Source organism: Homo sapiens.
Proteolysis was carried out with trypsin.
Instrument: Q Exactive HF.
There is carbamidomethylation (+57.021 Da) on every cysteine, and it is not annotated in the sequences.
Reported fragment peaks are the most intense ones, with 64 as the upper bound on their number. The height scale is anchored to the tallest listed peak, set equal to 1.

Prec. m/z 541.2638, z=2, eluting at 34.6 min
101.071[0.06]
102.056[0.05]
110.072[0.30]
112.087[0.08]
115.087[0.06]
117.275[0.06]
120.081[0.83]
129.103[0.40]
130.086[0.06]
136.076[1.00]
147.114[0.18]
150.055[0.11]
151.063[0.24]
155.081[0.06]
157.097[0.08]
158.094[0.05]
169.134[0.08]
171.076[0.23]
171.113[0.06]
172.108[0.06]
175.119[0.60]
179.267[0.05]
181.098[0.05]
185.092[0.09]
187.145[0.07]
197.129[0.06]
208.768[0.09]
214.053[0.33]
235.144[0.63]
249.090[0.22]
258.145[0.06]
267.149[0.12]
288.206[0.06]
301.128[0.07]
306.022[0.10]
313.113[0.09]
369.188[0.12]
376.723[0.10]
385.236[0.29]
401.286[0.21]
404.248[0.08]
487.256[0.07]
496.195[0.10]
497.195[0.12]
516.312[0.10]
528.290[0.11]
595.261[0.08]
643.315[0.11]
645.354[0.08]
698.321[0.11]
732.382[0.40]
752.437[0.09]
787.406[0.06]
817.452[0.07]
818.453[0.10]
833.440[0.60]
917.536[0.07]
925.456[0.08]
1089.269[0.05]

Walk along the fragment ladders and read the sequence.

The precursor's neutral mass is 1080.513 Da, given m/z 541.2638 and charge 2+.

From the C-terminus, the y series, with water plus one proton (19.018) as its origin:
y1 175.119: +156.101 = R
y2 288.206: +113.087 = L/I
y3 401.286: +113.080 = L/I
y4 516.312: +115.026 = D
y5 645.354: +129.042 = E
y6 732.382: +87.028 = S
y7 833.440: +101.058 = T
Step from the last y ion to MH+: 248.08 = perhaps M(+15.99) + T (order unknown)

Sequence with mass gaps: [gap 248.08]TSEDLLR. Each L may be isoleucine.

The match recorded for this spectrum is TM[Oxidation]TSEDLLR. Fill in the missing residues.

Gap 248.08 -> TM[Oxidation] (248.083)
Total: 1080.512 Da calculated, 1080.513 Da from the precursor.

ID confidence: 99%
Identified fragments: {"y1": 175.119, "y2": 288.206, "y3": 401.286, "y4": 516.312, "y5": 645.354, "y6": 732.382, "y7": 833.440, "b2": 249.090, "y1-NH3": 158.094, "b2-CH4SO": 185.092, "Imm-E": 102.056, "Imm-R-NH3": 112.087}